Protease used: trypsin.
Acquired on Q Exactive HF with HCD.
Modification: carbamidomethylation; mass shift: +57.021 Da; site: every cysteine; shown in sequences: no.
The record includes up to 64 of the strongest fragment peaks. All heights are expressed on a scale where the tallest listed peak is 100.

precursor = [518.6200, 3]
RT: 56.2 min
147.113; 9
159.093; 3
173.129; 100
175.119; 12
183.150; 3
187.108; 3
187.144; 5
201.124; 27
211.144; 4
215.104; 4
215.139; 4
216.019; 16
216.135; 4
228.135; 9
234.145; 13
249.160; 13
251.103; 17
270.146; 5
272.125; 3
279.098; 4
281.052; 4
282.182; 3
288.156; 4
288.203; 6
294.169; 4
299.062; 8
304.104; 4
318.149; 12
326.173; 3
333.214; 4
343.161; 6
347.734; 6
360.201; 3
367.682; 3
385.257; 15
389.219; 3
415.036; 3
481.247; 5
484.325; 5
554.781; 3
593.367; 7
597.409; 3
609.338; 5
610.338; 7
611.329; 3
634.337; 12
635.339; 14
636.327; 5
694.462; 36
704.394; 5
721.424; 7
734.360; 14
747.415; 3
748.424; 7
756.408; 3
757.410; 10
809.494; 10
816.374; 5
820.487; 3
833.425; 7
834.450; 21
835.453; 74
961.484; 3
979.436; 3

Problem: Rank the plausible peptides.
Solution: HRPEDVVQFLVSK
How sure: secure

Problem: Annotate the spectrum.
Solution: 147.113 is y1; 187.108 is b3-H2O++; 215.139 is y4-NH3++; 216.135 is y2-H2O; 234.145 is y2; 294.169 is b2; 318.149 is b5++; 333.214 is y3; 367.682 is b6++; 481.247 is b8++; 554.781 is b9++; 593.367 is y5; 611.329 is b10++; 704.394 is y6-NH3; 721.424 is y6; 734.360 is b6; 820.487 is y7; 833.425 is b7; 961.484 is b8
Another precursor seems to contribute: TVSLSQMLR (2+), giving 175.119 is y1; 201.124 is b2; 288.156 is b3; 288.203 is y2; 634.337 is y5; 747.415 is y6; 834.450 is y7